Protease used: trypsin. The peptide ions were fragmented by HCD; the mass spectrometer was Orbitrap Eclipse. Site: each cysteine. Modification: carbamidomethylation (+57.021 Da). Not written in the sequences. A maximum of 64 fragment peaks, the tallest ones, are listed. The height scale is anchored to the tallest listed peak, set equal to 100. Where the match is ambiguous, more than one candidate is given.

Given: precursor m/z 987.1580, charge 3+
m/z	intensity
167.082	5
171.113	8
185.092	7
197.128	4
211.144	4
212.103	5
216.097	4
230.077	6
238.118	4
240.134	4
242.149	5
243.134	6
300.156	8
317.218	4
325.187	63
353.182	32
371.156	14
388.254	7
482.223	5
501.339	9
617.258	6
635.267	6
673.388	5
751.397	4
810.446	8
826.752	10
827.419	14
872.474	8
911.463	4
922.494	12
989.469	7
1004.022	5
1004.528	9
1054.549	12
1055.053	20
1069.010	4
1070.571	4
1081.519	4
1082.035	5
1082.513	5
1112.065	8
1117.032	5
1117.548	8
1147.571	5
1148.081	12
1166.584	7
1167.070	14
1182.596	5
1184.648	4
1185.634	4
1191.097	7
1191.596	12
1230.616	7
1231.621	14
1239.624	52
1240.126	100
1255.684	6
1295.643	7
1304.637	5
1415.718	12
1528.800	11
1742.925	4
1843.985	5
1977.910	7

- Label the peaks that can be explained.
  317.218 y3, 388.254 y4, 501.339 y5, 673.388 y7, 810.446 y8, 1184.648 y11, 1255.684 y12, 1415.718 y13, 1528.800 y14, 1742.925 y16, 1843.985 y17, 922.494 y17^2, 1004.022 y18^2, 1054.549 y19^2, 1112.065 y20^2, 1147.571 y21^2, 1191.097 y22^2, 1239.624 y23^2, 353.182 b4, 482.223 b5, 1182.596 y22-NH3^2, 1230.616 y23-H2O^2, 1295.643 y24-NH3^2, 212.103 a3, 325.187 a4, 242.149 int AGL, 300.156 int GLE, 371.156 int PSAD, 635.267 int PSADTY, 1004.528 y18^2 isotope, 1055.053 y19^2 isotope, 1148.081 y21^2 isotope, 1191.596 y22^2 isotope, 1240.126 y23^2 isotope

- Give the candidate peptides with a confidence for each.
  [-17.0265]-QAGLEPSADTYTTLLCAFARHGDLAAVK [0.99]

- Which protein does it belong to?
  Leucine-rich PPR motif-containing protein, mitochondrial (bsf, Q9VJ86), residues 238 to 265.

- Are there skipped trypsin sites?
  1, C-terminal to R20.

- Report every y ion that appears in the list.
  y3, y4, y5, y7, y8, y11, y12, y13, y14, y16, y17, y18, y19, y20, y21, y22 and y23.